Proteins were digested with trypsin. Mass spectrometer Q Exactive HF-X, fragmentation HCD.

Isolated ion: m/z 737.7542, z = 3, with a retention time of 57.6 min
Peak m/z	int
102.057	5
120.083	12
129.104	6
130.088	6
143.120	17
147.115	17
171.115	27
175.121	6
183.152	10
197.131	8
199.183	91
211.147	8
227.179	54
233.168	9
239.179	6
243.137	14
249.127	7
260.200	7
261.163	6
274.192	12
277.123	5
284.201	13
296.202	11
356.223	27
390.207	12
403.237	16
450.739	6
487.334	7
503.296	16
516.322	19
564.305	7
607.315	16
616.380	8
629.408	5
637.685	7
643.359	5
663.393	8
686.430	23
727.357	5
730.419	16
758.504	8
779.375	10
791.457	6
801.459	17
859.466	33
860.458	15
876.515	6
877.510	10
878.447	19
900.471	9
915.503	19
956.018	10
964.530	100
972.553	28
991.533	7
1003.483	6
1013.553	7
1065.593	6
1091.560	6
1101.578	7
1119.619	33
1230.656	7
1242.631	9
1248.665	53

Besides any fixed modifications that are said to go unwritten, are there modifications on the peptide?
Yes, modified as follows: deamidation on N14.

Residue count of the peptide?
20 residues.

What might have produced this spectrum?
GLLPGYRPELSLNN(+0.98)GIIEVR [firm, 99%]

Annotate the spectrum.
Imm-E 102.057
a(2)+ 143.120
b(2)+ 171.115
y(1)+ 175.121
y(2)+ 274.192
b(3)+ 284.201
int. IIE 356.223
y(3)+ 403.237
y(4)+ 516.322
y(5)+ 629.408
y(17)+++ 643.359
y(6)+ 686.430
y(7)+ 801.459
y(8)+ 915.503
y(17)-NH3++ 956.018
y(17)++ 964.530